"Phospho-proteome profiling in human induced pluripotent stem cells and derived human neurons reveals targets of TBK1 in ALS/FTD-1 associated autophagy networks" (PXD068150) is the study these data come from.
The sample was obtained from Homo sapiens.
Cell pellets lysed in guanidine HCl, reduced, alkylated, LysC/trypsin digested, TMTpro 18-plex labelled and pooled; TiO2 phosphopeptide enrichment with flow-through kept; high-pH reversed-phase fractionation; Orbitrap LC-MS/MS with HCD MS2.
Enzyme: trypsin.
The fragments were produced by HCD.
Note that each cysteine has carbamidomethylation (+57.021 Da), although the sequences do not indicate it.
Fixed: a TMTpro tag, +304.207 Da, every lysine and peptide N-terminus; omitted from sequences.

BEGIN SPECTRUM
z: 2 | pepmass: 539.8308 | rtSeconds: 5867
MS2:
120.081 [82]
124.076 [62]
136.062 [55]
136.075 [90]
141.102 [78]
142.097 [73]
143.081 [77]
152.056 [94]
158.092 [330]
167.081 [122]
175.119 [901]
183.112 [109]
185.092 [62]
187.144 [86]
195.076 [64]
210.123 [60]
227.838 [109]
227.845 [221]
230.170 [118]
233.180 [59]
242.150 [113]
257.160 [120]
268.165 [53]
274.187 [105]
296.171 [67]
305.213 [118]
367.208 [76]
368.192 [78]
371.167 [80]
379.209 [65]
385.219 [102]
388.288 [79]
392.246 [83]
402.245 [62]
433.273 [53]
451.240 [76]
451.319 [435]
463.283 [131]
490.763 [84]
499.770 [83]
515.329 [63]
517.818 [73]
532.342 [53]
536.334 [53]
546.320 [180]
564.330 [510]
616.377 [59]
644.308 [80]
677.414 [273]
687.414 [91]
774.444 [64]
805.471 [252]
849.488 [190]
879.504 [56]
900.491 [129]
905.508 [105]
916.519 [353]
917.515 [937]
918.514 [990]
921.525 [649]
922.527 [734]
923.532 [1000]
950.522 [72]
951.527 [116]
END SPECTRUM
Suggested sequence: SATLQVR, firm, 99%
Calculated monoisotopic mass: 1077.6467 Da; Bond coverage: 6 of 6; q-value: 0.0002; Stretches of unproven order: none
Interpreted peaks: 158.092 y1-NH3; 175.119 y1; 257.160 y2-NH3; 274.187 y2; 305.213 cleaved tag; 385.219 y3-NH3; 392.246 b1; 402.245 y3; 463.283 b2; 515.329 y4; 536.334 a3; 546.320 b3-H2O; 564.330 b3; 616.377 y5; 677.414 b4; 687.414 y6; 805.471 b5